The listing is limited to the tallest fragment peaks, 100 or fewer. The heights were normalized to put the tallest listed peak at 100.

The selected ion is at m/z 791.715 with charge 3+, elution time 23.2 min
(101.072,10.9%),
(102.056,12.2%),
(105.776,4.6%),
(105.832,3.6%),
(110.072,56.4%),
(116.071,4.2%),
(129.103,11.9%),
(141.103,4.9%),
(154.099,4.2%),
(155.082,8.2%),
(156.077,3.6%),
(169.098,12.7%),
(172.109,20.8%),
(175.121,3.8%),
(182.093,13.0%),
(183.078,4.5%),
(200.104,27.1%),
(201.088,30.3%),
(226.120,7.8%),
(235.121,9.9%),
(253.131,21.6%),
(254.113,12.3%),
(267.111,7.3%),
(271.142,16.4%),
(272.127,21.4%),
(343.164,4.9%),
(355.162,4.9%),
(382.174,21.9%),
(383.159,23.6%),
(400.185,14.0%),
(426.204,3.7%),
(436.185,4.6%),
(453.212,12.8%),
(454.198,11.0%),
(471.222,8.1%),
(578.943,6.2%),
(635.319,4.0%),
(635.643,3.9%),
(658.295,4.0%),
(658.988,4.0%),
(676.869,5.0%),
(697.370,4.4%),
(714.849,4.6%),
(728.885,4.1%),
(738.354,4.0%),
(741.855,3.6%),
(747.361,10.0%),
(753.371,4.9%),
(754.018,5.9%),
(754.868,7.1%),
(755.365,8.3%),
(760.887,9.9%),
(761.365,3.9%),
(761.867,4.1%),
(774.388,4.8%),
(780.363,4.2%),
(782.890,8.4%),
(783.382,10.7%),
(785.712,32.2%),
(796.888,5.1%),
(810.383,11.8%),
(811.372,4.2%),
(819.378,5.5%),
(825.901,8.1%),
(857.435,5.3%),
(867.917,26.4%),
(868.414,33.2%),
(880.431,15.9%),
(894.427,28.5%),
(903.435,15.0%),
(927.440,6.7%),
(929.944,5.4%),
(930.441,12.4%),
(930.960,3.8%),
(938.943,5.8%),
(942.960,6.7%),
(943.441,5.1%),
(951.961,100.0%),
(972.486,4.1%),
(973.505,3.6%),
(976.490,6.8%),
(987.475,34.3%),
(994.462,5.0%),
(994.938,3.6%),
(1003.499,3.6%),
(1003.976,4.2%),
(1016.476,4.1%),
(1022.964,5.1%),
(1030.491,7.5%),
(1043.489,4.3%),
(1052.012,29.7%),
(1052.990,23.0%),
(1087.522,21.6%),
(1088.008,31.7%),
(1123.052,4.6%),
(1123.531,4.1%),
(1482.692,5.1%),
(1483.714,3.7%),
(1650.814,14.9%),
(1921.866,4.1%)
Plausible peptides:
  QAAEAPAPEAARPADATLMEEHP - very strong
Calculated monoisotopic mass: 2372.1067 Da
Protein: [Fe-S]-binding protein (C3Y92_16350, A0A4P6HPM2)
Neutral mass: 2372.123 Da
Order not fixed by the main ion series: P8-E9, A10-D15, A16-E20
Ions assigned: y18++ = 951.961, imm H = 110.072, y19++ = 987.475, y16++ isotope = 868.414, parent-H2O+++ = 785.712, int(AE) = 201.088, y20++ = 1052.012, y17-H2O++ = 894.427, b2 = 200.104, y16++ = 867.917, b4-NH3 = 383.159, y3 = 382.174, y2 = 253.131, y21++ = 1087.522, int(AAE) = 272.127, a2 = 172.109, b3 = 271.142, y17++ = 903.435, b4 = 400.185, b2-H2O = 182.093, b5-H2O = 453.212, int(AP) = 169.098, b3-NH3 = 254.113, imm E = 102.056, y15-H2O++ = 810.383, b5-NH3 = 454.198, a1 = 101.072, y2-H2O = 235.121, y14++ isotope = 755.365, b5 = 471.222, int(EH) = 267.111, y14++ = 754.868, y8 = 927.440, y18-H2O++ = 942.960, b18-H2O++ = 857.435, y18-NH3++ = 943.441, int(AP-CO) = 141.103, int(PADA) = 355.162, int(AAEA) = 343.164, b15-H2O++ = 714.849, y22++ = 1123.052, b2-NH3 = 183.078, y20-NH3++ = 1043.489, y1 = 116.071

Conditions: The sample: material: cells; genotype: wild type; treatment: electron donor: methanol; dose: 20 mM; medium: sulfate basal medium with cobalt and vitamin B12; time: mid-exponential phase. Cleavage enzyme: trypsin. Spectra from Orbitrap Exploris 480, fragmentation method HCD.